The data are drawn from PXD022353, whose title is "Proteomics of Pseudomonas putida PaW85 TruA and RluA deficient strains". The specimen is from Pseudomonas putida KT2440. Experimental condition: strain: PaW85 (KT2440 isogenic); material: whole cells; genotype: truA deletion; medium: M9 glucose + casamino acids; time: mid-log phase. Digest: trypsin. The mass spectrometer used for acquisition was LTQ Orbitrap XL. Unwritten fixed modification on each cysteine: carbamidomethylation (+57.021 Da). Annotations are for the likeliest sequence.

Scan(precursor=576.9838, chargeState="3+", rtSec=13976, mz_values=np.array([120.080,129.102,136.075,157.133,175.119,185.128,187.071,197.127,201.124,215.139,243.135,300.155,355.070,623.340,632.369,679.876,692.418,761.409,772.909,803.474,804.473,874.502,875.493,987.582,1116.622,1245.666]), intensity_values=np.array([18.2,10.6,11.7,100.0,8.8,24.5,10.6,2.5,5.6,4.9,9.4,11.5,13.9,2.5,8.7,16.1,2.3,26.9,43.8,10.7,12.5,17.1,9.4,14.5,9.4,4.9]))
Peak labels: 175.12 = y1+ | 632.37 = y5+ | 761.41 = y6+ | 874.50 = y7+ | 987.58 = y8+ | 1116.62 = y9+ | 1245.67 = y10+ | 623.34 = y10++ | 679.88 = y11++ | 772.91 = y13++ | 185.13 = b2+ | 157.13 = a2+ | 187.07 = internal GE | 201.12 = internal SL | 215.14 = internal EL-CO | 243.14 = internal EL | 300.16 = internal IGE
Candidate sequences:
- AIGELEELLESLKER | near certain
PTMs: none; Formula: C75H129N19O27; Error: -0.6 ppm; Intensity explained: 78%; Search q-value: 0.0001; Observed mass: 1727.930 Da; Stretches of unproven order: A1-I2, G3-E4, S11-E14